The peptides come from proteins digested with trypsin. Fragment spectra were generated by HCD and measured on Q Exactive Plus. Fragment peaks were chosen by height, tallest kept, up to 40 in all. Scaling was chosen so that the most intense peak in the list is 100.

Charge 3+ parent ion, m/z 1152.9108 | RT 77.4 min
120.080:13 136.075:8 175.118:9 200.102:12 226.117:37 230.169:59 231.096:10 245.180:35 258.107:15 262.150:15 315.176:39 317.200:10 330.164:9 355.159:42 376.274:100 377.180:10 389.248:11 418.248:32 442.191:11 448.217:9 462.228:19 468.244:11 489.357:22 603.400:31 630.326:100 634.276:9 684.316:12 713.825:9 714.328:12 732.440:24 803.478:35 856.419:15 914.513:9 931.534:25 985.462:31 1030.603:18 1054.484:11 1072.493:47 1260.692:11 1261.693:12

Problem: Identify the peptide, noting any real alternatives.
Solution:
  [TMT6plex]-STPDPEESPQELTDLAQETEVQAENIK[TMT6plex], 0.99

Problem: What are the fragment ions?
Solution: 376.274 y1 | 489.357 y2 | 245.180 y2++ | 603.400 y3 | 732.440 y4 | 803.478 y5 | 931.534 y6 | 1030.603 y7 | 1260.692 y9 | 317.200 b1 | 418.248 b2 | 630.326 b4 | 856.419 b6 | 985.462 b7 | 1072.493 b8 | 914.513 y6-NH3 | 1054.484 b8-H2O | 200.102 AQ internal | 226.117 PQ internal | 231.096 ET internal | 258.107 QE internal | 330.164 LTD internal | 355.159 PQE internal | 442.191 ESPQ internal | 468.244 PQEL internal | 684.316 PQELTD internal | 230.169 cleaved tag | 1261.693 y9 isotope